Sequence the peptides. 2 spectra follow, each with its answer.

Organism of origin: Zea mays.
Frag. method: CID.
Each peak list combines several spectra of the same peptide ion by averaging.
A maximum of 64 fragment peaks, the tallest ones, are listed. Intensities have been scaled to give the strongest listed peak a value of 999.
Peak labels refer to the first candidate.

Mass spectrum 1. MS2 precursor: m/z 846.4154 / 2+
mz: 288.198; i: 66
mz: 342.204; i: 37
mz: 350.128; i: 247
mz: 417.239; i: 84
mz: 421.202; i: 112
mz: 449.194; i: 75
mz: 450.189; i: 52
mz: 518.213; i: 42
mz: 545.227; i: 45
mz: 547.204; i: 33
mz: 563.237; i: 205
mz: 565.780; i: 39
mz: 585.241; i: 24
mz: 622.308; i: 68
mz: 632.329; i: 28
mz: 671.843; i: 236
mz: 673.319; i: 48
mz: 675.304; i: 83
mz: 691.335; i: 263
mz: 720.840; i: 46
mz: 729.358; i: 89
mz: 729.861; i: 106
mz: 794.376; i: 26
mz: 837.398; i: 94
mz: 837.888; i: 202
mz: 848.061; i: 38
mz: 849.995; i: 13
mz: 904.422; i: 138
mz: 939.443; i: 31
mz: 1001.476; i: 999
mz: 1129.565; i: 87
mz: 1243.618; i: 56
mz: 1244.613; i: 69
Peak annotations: 288.198 [y2] | 417.239 [y3] | 904.422 [y8] | 1001.476 [y9] | 1129.565 [y10] | 1243.618 [y11] | 622.308 [y11++] | 671.843 [y12++] | 729.358 [y13++] | 350.128 [b3] | 449.194 [b4] | 563.237 [b5] | 691.335 [b6] | 720.840 [y13-NH3++] | 794.376 [y14-NH3++] | 545.227 [b5-H2O] | 673.319 [b6-H2O] | 421.202 [a4] | 837.398 [precursor-H2O++] | 837.888 [precursor-NH3++] | 342.204 [internal VNK] | 585.241 [internal PGSEVD] | 729.861 [y13++ isotope] | 1244.613 [y11 isotope]
First choice: SFDVNKPGSEVDEIR - 99%
PTMs: none | Theoretical neutral mass: 1690.8162 Da | Share of listed intensity explained: 90%

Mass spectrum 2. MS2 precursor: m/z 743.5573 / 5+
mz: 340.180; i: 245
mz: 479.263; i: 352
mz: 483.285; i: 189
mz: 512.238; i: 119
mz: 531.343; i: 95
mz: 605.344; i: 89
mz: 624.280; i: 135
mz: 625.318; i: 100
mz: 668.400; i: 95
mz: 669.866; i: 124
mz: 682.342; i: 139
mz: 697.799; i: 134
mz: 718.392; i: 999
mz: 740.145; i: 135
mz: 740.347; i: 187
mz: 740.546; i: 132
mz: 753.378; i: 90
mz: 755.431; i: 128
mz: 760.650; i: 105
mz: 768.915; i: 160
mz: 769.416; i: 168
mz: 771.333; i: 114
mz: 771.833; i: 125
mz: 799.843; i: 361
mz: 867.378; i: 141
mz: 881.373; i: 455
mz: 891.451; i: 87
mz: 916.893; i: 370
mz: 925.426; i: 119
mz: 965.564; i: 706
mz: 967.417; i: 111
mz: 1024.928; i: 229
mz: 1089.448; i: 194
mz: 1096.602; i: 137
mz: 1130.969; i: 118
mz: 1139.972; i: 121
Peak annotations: 531.343 [y5] | 668.400 [y6] | 755.431 [y7] | 965.564 [y9] | 483.285 [y9++] | 1096.602 [y10] | 605.344 [y11++] | 669.866 [y12++] | 718.392 [y13++] | 479.263 [y13+++] | 768.915 [y14++] | 512.238 [b4] | 625.318 [b5] | 682.342 [b6] | 753.378 [b7] | 925.426 [b9] | 624.280 [b12++] | 697.799 [b13++] | 771.333 [b14++] | 799.843 [b15++] | 881.373 [b16++] | 916.893 [b17++] | 967.417 [b18++] | 1024.928 [b19++] | 1089.448 [b20++] | 1139.972 [b21++] | 1130.969 [b21-H2O++] | 740.145 [precursor-NH3^5] | 340.180 [internal PEL] | 740.347 [precursor-NH3^5 isotope] | 740.546 [precursor-NH3^5 2nd isotope] | 769.416 [y14++ isotope] | 771.833 [b14++ isotope]
First choice: RPEEIGAGDQGHM(ox)FGYATDETPELMPLSHVLATK - 99%
PTMs: oxidation on M13 | Theoretical neutral mass: 3712.7501 Da | Share of listed intensity explained: 95%